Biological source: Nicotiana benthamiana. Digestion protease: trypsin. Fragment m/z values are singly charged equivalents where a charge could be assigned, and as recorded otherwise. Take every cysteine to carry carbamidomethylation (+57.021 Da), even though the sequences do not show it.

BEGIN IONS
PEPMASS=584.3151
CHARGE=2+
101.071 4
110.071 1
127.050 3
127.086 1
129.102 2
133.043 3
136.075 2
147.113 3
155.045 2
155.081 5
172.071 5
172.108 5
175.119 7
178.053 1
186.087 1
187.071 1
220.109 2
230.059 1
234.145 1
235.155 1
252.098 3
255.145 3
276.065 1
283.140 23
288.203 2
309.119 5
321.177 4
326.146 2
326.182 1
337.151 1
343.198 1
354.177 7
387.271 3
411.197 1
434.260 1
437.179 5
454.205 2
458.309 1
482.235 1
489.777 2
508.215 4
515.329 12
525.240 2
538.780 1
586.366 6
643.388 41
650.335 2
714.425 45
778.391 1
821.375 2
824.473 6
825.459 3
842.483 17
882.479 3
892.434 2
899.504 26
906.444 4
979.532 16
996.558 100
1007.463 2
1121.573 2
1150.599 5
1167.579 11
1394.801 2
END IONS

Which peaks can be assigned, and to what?
175.119 is y(1) +R | 288.203 is y(2) +I | 387.271 is y(3) +V | 458.309 is y(4) +A | 515.329 is y(5) +G | 586.366 is y(6) +A | 643.388 is y(7) +G | 714.425 is y(8) +A | 842.483 is y(9) +Q | 899.504 is y(10) +G | 996.558 is y(11) +P | 172.071 is b(2) +GN | 326.146 is b(4) +PG | 454.205 is b(5) +Q | 525.240 is b(6) +A | 825.459 is y(9)-NH3 | 882.479 is y(10)-NH3 | 979.532 is y(11)-NH3 | 155.045 is b(2)-NH3 | 252.098 is b(3)-NH3 | 309.119 is b(4)-NH3 | 437.179 is b(5)-NH3 | 508.215 is b(6)-NH3 | 127.086 is internal PG-CO | 155.081 is internal PG | 186.087 is internal GQ | 283.140 is internal PGQ | 354.177 is internal PGQA | 411.197 is internal PGQAG | 482.235 is internal PGQAGA | 101.071 is imm(Q)

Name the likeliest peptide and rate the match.
GNPGQAGAGAVIR
Chance of being right: 0.99
Close rivals: n/a

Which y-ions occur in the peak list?
y1, y2, y3, y4, y5, y6, y7, y8, y9, y10 and y11.

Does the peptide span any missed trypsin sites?
None.